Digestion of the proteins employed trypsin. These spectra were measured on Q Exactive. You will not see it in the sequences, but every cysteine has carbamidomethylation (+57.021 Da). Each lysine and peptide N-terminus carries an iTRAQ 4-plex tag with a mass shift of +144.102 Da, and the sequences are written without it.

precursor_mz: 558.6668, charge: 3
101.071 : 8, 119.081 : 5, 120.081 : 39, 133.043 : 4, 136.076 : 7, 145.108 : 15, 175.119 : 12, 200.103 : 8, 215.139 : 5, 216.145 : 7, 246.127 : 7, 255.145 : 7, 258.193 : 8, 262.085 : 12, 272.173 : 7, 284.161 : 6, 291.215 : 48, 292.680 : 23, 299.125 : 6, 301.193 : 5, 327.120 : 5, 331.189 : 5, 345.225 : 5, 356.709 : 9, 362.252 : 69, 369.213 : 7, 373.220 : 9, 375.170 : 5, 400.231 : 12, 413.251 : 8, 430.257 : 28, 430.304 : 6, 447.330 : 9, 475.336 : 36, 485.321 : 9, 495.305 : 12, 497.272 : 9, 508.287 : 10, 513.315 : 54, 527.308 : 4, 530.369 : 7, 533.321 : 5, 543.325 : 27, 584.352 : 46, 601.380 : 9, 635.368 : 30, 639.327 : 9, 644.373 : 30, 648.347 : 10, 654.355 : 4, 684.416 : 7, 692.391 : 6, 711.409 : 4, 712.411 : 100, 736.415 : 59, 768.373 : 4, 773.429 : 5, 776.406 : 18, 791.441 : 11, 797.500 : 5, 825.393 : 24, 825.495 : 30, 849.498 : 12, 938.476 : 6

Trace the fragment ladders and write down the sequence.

Precursor: m/z 558.6668; charge: 3+; neutral mass: 1672.979 Da.

y ladder (C-terminus first), start = water + proton (19.018):
y1 291.215: +272.197 = K(+144.10)
y2 362.252: +71.037 = A
y3 475.336: +113.084 = L/I
y4 635.368: +160.032 = C(+57.02)
y5 736.415: +101.047 = T
y6 849.498: +113.083 = L/I
From the last y ion to the whole peptide (MH+): 824.49 = residues left unassigned

The b-ion series, read from the N-terminus, with a start of 1.007 (one proton):
b1 216.145: +215.138 = A with the terminal +144.10
b3 400.231: +184.086 = a gap that may be P + S (this step gives no order)
b4 513.315: +113.084 = L/I
b5 584.352: +71.037 = A
b6 712.411: +128.059 = Q
b7 825.495: +113.084 = L/I

Combined: A<gap 184.086>LAQLLTCLAK. These steps give only the mass of each gap. Mass does not tell L from I, so L stands for either.

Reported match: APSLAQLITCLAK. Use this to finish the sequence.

PS weighs 184.085, for the gap of 184.086.
The peptide's calculated mass is 1672.979 Da.

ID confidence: 99%
Annotated peaks:
712.411  b6
362.252  y2
736.415  y5
513.315  b4
291.215  y1
584.352  b5
475.336  y3
825.495  b7
635.368  y4
145.108  whole tag
400.231  b3
849.498  y6
262.085  internal TC
495.305  b4-18
485.321  a4
497.272  internal PSLAQ
200.103  internal AQ
101.071  Imm-Q
684.416  a6
369.213  internal PSLA
216.145  b1
797.500  a7
345.225  y2-17
375.170  internal ITC
215.139  internal IT
133.043  Imm-C(cam)